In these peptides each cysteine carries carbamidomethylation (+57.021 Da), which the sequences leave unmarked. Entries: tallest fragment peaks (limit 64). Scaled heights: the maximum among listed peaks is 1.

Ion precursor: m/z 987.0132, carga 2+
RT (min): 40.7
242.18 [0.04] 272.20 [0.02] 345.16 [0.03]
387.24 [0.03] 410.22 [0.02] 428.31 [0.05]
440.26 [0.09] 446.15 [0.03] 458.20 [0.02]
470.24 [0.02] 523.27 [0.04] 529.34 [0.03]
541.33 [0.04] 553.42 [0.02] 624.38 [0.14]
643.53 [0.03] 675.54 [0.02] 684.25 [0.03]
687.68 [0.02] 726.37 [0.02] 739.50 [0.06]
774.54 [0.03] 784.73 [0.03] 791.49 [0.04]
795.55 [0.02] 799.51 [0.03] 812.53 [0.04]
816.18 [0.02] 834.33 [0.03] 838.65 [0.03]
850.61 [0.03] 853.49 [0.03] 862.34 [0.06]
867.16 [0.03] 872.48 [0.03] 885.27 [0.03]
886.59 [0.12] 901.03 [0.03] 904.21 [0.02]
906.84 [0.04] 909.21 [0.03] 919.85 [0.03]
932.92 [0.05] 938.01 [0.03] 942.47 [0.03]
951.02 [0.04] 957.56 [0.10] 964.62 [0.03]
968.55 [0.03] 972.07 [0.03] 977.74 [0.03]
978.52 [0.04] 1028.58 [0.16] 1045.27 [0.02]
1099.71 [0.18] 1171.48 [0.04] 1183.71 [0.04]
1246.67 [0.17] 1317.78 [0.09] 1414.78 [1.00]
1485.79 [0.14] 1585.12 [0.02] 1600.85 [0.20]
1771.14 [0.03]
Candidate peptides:
#1 TTGIDAPAFAAAFDALPAPR | 0.99
Modifications: none; Chemical formula: C90H137N23O27; Theoretical neutral mass: 1972.0054 Da; Precursor error: +3.3 ppm; Explained intensity: 65%; Backbone bonds with an ion: 14 of 19; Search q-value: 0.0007; Stretches of unproven order: T1-I4, P17-A18, P19-R20
Fragment matches: b3-H2O = 242.18, y2 = 272.20, a4 = 345.16, y4 = 440.26, b5-H2O = 470.24, b6-H2O = 541.33, y5 = 553.42, y6 = 624.38, y7 = 739.50, y8 = 886.59, y9 = 957.56, y10 = 1028.58, y11 = 1099.71, y12 = 1246.67, y13 = 1317.78, y14 = 1414.78, y15 = 1485.79, y16 = 1600.85

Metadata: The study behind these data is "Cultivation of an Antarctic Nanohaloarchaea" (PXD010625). Experimental condition: run type: fraction series; organism: Candidatus Nanohaloarchaeum antarcticus with Halorubrum lacusprofundi (enrichment co-culture); material: cells (whole cell protein extract); extract: SDS-PAGE gel slice, in-gel trypsin digest; fraction: gel slice below 52 kDa. The protease used was trypsin. Spectra were acquired on Orbitrap Fusion Lumos. MS2 resolution: low (0.5 m/z tolerance).